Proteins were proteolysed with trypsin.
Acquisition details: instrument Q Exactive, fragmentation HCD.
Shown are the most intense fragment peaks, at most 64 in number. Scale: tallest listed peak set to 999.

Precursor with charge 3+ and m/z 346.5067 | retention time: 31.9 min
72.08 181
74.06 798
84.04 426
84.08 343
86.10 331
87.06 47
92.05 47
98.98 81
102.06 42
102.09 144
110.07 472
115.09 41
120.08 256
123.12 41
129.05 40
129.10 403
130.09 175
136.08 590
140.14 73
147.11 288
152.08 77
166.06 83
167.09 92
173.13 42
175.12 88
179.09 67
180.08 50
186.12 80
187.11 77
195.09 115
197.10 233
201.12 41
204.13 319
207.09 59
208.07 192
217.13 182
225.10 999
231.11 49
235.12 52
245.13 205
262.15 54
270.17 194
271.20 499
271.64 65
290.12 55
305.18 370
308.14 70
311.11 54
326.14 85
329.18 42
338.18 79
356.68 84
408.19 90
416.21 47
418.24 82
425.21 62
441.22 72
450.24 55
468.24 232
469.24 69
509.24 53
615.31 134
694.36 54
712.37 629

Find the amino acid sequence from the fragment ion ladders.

Precursor m/z = 346.5067, charge = 3+, neutral mass = 1036.498 Da.

y ladder (C-terminus first), start = water + proton (19.018):
y1 147.11: +128.09 = K
y2 204.13: +57.02 = G
y3 305.18: +101.05 = T
y4 468.24: +163.06 = Y
y5 615.31: +147.07 = F
y6 712.37: +97.06 = P
The whole peptide (MH+) lies 325.14 above the last y ion, matching an unread stretch

Together the steps give <gap 325.14>PFYTGK, with each open stretch written as its mass.

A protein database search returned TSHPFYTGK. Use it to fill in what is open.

Gap 325.14 -> TSH (325.139)
Whole peptide: calculated 1036.498 Da, measured 1036.498.

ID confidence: 0.99
Marked peaks: 74.06 y1²⁺, 84.08 Imm-K-NH3, 110.07 Imm-H, 120.08 Imm-F, 129.10 y1-H2O, 130.09 y1-NH3, 136.08 Imm-Y, 147.11 y1, 186.12 y2-H2O, 187.11 y2-NH3, 197.10 SH-CO internal, 204.13 y2, 207.09 SH-H2O internal, 217.13 PF-CO internal, 225.10 SH internal, 235.12 HP internal, 245.13 PF internal, 305.18 y3, 308.14 b3-H2O, 326.14 b3, 356.68 y6²⁺, 408.19 PFY internal, 416.21 y7-H2O²⁺, 425.21 y7²⁺, 450.24 y4-H2O, 468.24 y4, 509.24 PFYT internal, 615.31 y5, 694.36 y6-H2O, 712.37 y6